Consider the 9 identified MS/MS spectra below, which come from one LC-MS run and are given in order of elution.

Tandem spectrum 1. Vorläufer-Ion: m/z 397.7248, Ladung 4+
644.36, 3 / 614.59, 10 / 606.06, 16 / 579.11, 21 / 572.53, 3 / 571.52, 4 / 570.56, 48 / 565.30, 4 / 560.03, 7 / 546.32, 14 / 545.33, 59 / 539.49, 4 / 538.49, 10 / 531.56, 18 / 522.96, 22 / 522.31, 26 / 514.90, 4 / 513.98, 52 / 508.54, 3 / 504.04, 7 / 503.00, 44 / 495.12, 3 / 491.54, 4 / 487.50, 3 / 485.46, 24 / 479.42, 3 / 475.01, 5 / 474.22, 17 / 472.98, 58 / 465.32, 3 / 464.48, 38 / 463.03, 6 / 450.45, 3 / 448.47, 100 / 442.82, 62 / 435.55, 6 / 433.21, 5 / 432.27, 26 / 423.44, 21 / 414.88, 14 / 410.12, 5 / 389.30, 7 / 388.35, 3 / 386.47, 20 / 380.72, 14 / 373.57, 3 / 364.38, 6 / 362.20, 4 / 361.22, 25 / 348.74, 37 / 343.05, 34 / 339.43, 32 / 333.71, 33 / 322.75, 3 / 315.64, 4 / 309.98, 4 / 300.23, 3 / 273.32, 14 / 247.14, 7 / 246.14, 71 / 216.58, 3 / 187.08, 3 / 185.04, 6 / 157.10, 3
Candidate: KRPYYHVVLADAR [0.99]
Precursor error: +1.2 ppm
Precursor neutral mass: 1586.870 Da
Annotation: 246.14 -> y2 | 361.22 -> y3 | 432.27 -> y4 | 644.36 -> y6 | 322.75 -> y6^2 | 423.44 -> b6^2 | 472.98 -> b7^2 | 579.11 -> b9^2 | 386.47 -> b9^3 | 614.59 -> b10^2 | 448.47 -> b11^3 | 157.10 -> y1-18 | 273.32 -> b4^2 or y5^2 | 348.74 -> y9^3 or b8^3 | 522.31 -> y9^2 or b8^2 | 545.33 -> y5 or b4 | 362.20 -> y3 iso1 | 433.21 -> y4 iso1

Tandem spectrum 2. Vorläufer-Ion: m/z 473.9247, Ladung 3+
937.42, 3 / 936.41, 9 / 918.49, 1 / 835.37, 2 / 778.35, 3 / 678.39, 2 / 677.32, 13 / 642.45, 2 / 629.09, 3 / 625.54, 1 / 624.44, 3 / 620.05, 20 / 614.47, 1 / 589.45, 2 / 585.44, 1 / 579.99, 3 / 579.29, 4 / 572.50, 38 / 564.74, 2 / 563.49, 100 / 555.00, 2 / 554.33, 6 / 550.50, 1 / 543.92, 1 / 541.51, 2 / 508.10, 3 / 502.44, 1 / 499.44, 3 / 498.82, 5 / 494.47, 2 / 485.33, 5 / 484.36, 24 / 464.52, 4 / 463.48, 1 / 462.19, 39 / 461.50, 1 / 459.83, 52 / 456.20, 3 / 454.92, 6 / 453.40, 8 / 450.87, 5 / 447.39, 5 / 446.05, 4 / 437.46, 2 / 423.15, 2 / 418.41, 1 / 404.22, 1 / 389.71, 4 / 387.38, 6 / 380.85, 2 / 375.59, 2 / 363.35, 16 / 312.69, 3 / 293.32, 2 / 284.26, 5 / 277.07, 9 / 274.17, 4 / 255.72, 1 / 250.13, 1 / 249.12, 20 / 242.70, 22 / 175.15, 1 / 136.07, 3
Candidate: YLERDTGTPLVR [0.99]
Precursor error: +0.3 ppm
Precursor neutral mass: 1418.752 Da
Annotation: 274.17 -> y2 | 387.38 -> y3 | 484.36 -> y4 | 242.70 -> y4^2 | 642.45 -> y6 | 572.50 -> y10^2 | 629.09 -> y11^2 | 277.07 -> b2 | 677.32 -> b5 | 778.35 -> b6 | 389.71 -> b6^2 | 835.37 -> b7 | 936.41 -> b8 | 312.69 -> y6-18^2 | 363.35 -> y7-18^2 | 498.82 -> y9-18^2 | 563.49 -> y10-18^2 | 620.05 -> y11-18^2 | 459.83 -> b8-18^2 | 249.12 -> a2 | 485.33 -> y4 iso1 | 678.39 -> b5 iso1 | 937.42 -> b8 iso1

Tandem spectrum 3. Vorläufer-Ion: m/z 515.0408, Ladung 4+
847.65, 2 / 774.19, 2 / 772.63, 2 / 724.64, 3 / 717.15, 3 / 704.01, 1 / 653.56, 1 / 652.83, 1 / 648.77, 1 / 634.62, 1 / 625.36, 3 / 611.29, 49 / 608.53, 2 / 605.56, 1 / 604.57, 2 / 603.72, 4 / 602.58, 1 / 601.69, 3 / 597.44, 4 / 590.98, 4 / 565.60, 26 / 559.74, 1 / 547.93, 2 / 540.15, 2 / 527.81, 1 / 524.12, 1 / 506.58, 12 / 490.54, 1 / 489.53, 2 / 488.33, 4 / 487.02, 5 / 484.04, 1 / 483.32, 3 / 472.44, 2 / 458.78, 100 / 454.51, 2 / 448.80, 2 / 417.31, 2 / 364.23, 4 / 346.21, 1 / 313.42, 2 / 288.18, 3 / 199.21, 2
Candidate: LIHFVPRDNIVQHAELR [0.99]
Precursor error: +0.5 ppm
Precursor neutral mass: 2056.134 Da
Annotation: 288.18 -> y2 | 488.33 -> y4 | 625.36 -> y5 | 313.42 -> y5^2 | 724.64 -> y12^2 | 774.19 -> y13^2 | 565.60 -> y14^3 | 611.29 -> y15^3 | 364.23 -> b3 | 717.15 -> b12^2 | 489.53 -> y4 iso1

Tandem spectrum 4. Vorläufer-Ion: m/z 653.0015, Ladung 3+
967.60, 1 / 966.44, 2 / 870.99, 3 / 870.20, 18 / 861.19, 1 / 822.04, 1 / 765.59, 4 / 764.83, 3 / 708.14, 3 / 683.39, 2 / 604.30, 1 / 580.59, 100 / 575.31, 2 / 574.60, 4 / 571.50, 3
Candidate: FAPLNSWPDNVNLDKAR [0.90]
Precursor error: -1.4 ppm
Precursor neutral mass: 1955.983 Da
Annotation: 571.50 -> y10^2 | 708.14 -> y12^2 | 764.83 -> y13^2 | 870.20 -> y15^2 | 580.59 -> y15^3

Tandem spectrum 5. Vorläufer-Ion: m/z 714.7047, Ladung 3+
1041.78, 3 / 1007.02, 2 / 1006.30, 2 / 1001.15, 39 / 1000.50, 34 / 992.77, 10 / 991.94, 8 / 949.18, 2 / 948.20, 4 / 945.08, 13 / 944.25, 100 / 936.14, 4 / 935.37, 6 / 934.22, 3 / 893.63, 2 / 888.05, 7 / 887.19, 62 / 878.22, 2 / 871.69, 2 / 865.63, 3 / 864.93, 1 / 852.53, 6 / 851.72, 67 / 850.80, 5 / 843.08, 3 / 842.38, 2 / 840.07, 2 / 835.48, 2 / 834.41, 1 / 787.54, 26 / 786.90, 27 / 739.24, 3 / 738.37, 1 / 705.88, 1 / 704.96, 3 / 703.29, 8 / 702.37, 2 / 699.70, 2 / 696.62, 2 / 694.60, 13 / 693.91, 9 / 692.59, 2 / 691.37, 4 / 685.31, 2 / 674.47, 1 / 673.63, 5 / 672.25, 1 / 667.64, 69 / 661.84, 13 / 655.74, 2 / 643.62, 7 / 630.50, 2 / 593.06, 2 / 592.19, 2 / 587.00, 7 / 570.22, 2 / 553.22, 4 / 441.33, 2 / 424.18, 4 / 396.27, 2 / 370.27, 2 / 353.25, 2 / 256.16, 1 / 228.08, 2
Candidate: AALNAEWTLSLQYYNTRK [0.90]
Precursor error: +0.8 ppm
Precursor neutral mass: 2141.092 Da
Annotation: 587.00 -> y9^2 | 643.62 -> y10^2 | 693.91 -> y11^2 | 786.90 -> y12^2 | 851.72 -> y13^2 | 887.19 -> y14^2 | 944.25 -> y15^2 | 1000.50 -> y16^2 | 667.64 -> y16^3 | 441.33 -> b5 | 424.18 -> b5-17 | 553.22 -> b6-17 | 661.84 -> y16-17^3 or y16-18^3

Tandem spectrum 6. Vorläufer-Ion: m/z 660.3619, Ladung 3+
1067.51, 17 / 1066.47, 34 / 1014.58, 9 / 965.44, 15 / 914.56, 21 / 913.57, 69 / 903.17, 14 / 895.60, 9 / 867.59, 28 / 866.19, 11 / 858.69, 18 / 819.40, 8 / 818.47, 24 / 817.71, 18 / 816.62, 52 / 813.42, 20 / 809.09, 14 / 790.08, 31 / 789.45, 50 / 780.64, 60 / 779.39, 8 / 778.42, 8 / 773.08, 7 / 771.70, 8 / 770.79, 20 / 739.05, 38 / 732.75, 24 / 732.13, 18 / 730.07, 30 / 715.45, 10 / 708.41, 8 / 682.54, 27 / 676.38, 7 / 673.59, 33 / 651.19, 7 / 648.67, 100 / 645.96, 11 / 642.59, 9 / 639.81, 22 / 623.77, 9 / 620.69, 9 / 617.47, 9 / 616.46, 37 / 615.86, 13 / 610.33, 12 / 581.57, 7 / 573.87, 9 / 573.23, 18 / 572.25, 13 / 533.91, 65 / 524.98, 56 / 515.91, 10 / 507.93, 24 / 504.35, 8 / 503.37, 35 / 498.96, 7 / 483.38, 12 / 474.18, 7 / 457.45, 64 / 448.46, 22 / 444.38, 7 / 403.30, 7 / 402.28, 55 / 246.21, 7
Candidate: RIDGAGTFFTPTVLTGVAR [0.99]
Precursor error: +0.1 ppm
Precursor neutral mass: 1978.064 Da
Annotation: 246.21 -> y2 | 402.28 -> y4 | 503.37 -> y5 | 616.46 -> y6 | 715.45 -> y7 | 816.62 -> y8 | 913.57 -> y9 | 457.45 -> y9^2 | 1014.58 -> y10 | 507.93 -> y10^2 | 581.57 -> y11^2 | 818.47 -> b8 | 965.44 -> b9 | 483.38 -> b9^2 | 1066.47 -> b10 | 533.91 -> b10^2 | 682.54 -> b13^2 | 739.05 -> b14^2 | 789.45 -> b15^2 | 867.59 -> b17^2 | 895.60 -> y9-18 | 448.46 -> y9-18^2 | 498.96 -> y10-18^2 | 645.96 -> y12-18^2 | 524.98 -> b10-18^2 | 673.59 -> b13-18^2 | 730.07 -> b14-18^2 | 780.64 -> b15-18^2 | 809.09 -> b16-18^2 | 858.69 -> b17-18^2 | 903.17 -> b18^2 or y18-18^2 | 403.30 -> y4 iso1 | 504.35 -> y5 iso1 | 617.47 -> y6 iso1 | 817.71 -> y8 iso1 | 819.40 -> b8 iso1 | 914.56 -> y9 iso1 | 1067.51 -> b10 iso1

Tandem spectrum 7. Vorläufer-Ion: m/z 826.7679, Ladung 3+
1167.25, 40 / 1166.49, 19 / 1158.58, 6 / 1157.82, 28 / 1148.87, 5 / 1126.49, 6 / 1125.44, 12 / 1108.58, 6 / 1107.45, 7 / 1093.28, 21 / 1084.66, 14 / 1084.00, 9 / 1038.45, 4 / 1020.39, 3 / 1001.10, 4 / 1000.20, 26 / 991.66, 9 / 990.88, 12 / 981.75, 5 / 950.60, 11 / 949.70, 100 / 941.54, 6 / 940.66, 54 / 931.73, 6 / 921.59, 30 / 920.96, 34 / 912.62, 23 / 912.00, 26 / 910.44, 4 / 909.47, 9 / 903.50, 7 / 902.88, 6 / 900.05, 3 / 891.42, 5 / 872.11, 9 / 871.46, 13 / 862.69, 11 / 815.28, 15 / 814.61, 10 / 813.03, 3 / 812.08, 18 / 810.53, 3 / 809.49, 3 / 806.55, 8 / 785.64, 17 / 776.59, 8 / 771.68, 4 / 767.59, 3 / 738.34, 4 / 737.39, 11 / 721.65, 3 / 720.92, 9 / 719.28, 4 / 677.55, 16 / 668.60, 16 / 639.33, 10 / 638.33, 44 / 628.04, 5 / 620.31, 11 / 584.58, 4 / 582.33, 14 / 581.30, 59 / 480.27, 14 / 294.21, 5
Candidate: ATEIRVPTLGESVSEATVGTWFK [0.99]
Precursor error: +0.7 ppm
Precursor neutral mass: 2477.282 Da
Annotation: 294.21 -> y2 | 480.27 -> y3 | 581.30 -> y4 | 638.33 -> y5 | 737.39 -> y6 | 909.47 -> y8 | 1125.44 -> y10 | 584.58 -> b11^2 | 628.04 -> b12^2 | 677.55 -> b13^2 | 785.64 -> b15^2 | 871.46 -> b17^2 | 920.96 -> b18^2 | 949.70 -> b19^2 | 1000.20 -> b20^2 | 1093.28 -> b21^2 | 1166.49 -> b22^2 | 620.31 -> y5-18 | 891.42 -> y8-18 | 1107.45 -> y10-18 | 668.60 -> b13-18^2 | 776.59 -> b15-18^2 | 812.08 -> b16-18^2 | 912.00 -> b18-18^2 | 940.66 -> b19-18^2 | 1157.82 -> b22-18^2 | 720.92 -> b14^2 or y13^2 | 582.33 -> y4 iso1 | 639.33 -> y5 iso1 | 738.34 -> y6 iso1 | 910.44 -> y8 iso1 | 1126.49 -> y10 iso1

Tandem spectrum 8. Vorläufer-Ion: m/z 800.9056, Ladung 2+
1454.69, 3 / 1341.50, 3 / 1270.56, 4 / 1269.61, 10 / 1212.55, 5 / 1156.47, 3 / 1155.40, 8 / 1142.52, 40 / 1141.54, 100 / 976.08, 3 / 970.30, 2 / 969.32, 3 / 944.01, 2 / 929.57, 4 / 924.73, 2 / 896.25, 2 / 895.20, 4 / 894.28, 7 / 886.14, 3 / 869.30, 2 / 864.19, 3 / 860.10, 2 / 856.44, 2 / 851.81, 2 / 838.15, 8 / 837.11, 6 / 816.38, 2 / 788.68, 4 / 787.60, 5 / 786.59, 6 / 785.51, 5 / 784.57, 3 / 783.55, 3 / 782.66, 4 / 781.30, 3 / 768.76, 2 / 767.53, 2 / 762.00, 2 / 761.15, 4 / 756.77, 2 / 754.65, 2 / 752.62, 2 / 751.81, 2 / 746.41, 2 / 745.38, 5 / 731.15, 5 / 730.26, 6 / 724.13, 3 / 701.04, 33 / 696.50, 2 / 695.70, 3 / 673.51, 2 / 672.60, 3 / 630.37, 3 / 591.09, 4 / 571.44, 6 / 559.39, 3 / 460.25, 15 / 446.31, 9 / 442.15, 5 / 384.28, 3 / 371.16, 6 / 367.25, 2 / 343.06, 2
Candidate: AEMGAPDLADAIWLK [0.99]
Precursor error: -0.0 ppm
Precursor neutral mass: 1599.797 Da
Annotation: 446.31 -> y3 | 559.39 -> y4 | 630.37 -> y5 | 745.38 -> y6 | 816.38 -> y7 | 929.57 -> y8 | 1141.54 -> y10 | 571.44 -> y10^2 | 1212.55 -> y11 | 1269.61 -> y12 | 701.04 -> y13^2 | 460.25 -> b5 | 856.44 -> b9 | 1155.40 -> b12 | 1341.50 -> b13 | 1454.69 -> b14 | 371.16 -> b4-18 | 442.15 -> b5-18 | 838.15 -> b9-18 | 746.41 -> y6 iso1 | 1142.52 -> y10 iso1 | 1156.47 -> b12 iso1 | 1270.56 -> y12 iso1

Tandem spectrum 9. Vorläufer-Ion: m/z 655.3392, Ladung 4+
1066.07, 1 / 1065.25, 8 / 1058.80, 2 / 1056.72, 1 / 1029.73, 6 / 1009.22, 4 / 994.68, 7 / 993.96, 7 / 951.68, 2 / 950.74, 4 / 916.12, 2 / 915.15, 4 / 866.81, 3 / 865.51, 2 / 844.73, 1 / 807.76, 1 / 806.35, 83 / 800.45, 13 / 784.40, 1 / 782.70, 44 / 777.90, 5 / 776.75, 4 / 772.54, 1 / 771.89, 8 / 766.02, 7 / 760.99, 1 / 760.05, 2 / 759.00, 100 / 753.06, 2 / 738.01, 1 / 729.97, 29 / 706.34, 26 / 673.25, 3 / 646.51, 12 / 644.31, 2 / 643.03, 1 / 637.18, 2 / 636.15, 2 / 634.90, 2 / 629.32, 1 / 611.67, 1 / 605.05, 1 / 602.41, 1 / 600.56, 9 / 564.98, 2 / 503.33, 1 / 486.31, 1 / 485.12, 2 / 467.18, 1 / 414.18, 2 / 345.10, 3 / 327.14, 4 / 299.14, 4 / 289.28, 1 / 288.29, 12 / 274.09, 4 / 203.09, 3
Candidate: SDAASAVDAVFDVVQAELKNKGDIR [0.99]
Precursor error: -2.7 ppm
Precursor neutral mass: 2617.328 Da
Annotation: 288.29 -> y2 | 866.81 -> y15^2 | 1009.22 -> y18^2 | 673.25 -> y18^3 | 706.34 -> y19^3 | 759.00 -> y21^3 | 782.70 -> y22^3 | 806.35 -> y23^3 | 203.09 -> b2 | 274.09 -> b3 | 345.10 -> b4 | 327.14 -> b4-18 | 414.18 -> b5-18 | 771.89 -> b23-18^3 | 800.45 -> y23-18^3 or y23-17^3

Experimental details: The digestion used trypsin. These are CID spectra acquired on LTQ Orbitrap. Fragments were measured at unit resolution, so match them within 0.5 m/z.